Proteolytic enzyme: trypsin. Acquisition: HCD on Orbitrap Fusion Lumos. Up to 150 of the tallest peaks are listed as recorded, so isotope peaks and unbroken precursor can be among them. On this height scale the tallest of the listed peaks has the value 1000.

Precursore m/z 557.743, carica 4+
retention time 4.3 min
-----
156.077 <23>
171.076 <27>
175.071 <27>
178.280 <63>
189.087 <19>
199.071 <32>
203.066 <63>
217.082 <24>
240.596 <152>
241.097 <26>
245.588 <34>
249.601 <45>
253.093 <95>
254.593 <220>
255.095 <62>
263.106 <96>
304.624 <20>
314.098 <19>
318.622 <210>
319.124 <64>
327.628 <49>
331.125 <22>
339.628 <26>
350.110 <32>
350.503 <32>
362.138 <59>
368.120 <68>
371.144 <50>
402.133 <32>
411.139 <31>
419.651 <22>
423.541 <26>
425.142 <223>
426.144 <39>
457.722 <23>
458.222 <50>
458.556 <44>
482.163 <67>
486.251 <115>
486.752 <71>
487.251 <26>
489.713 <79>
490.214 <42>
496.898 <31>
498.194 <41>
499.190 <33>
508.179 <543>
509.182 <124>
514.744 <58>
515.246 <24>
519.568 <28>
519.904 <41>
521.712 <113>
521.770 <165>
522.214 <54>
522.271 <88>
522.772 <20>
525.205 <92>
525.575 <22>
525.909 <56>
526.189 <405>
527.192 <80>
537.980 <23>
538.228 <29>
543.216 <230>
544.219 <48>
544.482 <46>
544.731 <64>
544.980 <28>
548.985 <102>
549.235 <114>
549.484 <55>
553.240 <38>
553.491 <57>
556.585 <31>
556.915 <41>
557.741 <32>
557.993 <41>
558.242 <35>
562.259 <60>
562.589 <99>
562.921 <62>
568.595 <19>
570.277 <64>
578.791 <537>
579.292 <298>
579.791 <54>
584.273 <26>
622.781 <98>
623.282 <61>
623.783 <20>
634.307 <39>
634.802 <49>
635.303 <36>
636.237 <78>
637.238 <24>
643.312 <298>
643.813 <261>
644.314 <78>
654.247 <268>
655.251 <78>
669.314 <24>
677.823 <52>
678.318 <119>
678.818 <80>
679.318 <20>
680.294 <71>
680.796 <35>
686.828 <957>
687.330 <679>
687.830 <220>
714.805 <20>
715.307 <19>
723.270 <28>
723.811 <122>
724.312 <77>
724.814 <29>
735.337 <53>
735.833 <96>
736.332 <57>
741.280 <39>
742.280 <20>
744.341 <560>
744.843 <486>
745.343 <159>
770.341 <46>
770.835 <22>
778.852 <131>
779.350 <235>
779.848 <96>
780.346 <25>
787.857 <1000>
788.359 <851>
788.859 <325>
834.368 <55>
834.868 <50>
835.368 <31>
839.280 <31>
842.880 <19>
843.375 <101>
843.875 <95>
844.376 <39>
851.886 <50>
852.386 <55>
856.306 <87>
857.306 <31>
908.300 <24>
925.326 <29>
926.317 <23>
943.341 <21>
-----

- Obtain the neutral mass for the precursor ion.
  The expression (m/z − 1.00728) × 4 evaluates to 2226.943 Da.

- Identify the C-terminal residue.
  K, that is, lysine.

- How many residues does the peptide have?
  It has 20 residues.

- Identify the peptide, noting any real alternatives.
  HDDGTQSDSENAGAHRRC(cam)SK, probability 99%

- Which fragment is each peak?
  [(175.071, "SD-CO internal"), (189.087, "SE-CO internal"), (199.071, "SE-H2O internal"), (203.066, "SD internal"), (217.082, "SE internal"), (253.093, "b2"), (254.593, "b5-H2O++"), (255.095, "b5-H2O++ isotope"), (318.622, "b6-H2O++"), (319.124, "b6-H2O++ isotope"), (327.628, "b6++"), (331.125, "QSD internal"), (350.110, "b3-H2O"), (362.138, "b7-H2O++"), (368.120, "b3"), (371.144, "b7++"), (419.651, "b8-H2O++"), (425.142, "b4"), (426.144, "b4 isotope"), (458.222, "y12+++"), (458.556, "y12+++ isotope"), (486.251, "y8++"), (486.752, "y8++ isotope"), (487.251, "y8++ 2nd isotope"), (498.194, "a5"), (508.179, "b5-H2O"), (509.182, "b5-H2O isotope"), (521.770, "y9++"), (522.271, "y9++ isotope"), (522.772, "y9++ 2nd isotope"), (525.575, "y14+++"), (526.189, "b5"), (527.192, "b5 isotope"), (553.240, "precursor-H2O++++"), (553.491, "precursor-NH3++++"), (557.741, "precursor++++"), (557.993, "precursor++++ isotope"), (558.242, "precursor++++ 2nd isotope"), (570.277, "y10-NH3++"), (578.791, "y10++"), (579.292, "y10++ isotope"), (579.791, "y10++ 2nd isotope"), (634.307, "y11-H2O++"), (634.802, "y11-NH3++"), (635.303, "y11-NH3++ isotope"), (636.237, "b6-H2O"), (637.238, "b6-H2O isotope"), (643.312, "y11++"), (643.813, "y11++ isotope"), (644.314, "y11++ 2nd isotope"), (654.247, "b6"), (655.251, "b6 isotope"), (677.823, "y12-H2O++"), (678.318, "y12-NH3++"), (678.818, "y12-NH3++ isotope"), (679.318, "y12-NH3++ 2nd isotope"), (686.828, "y12++"), (687.330, "y12++ isotope"), (687.830, "y12++ 2nd isotope"), (723.270, "b7-H2O"), (735.337, "y13-H2O++"), (735.833, "y13-NH3++"), (736.332, "y13-NH3++ isotope"), (741.280, "b7"), (742.280, "b7 isotope"), (744.341, "y13++"), (744.843, "y13++ isotope"), (745.343, "y13++ 2nd isotope"), (778.852, "y14-H2O++"), (779.350, "y14-NH3++"), (779.848, "y14-NH3++ isotope"), (780.346, "y14-NH3++ 2nd isotope"), (787.857, "y14++"), (788.359, "y14++ isotope"), (788.859, "y14++ 2nd isotope"), (839.280, "b8-NH3"), (842.880, "y15-H2O++"), (843.375, "y15-NH3++"), (843.875, "y15-NH3++ isotope"), (844.376, "y15-NH3++ 2nd isotope"), (851.886, "y15++"), (852.386, "y15++ isotope"), (856.306, "b8"), (857.306, "b8 isotope"), (925.326, "b9-H2O"), (926.317, "b9-NH3"), (943.341, "b9")]

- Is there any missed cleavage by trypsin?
  2 (after R16 and R17).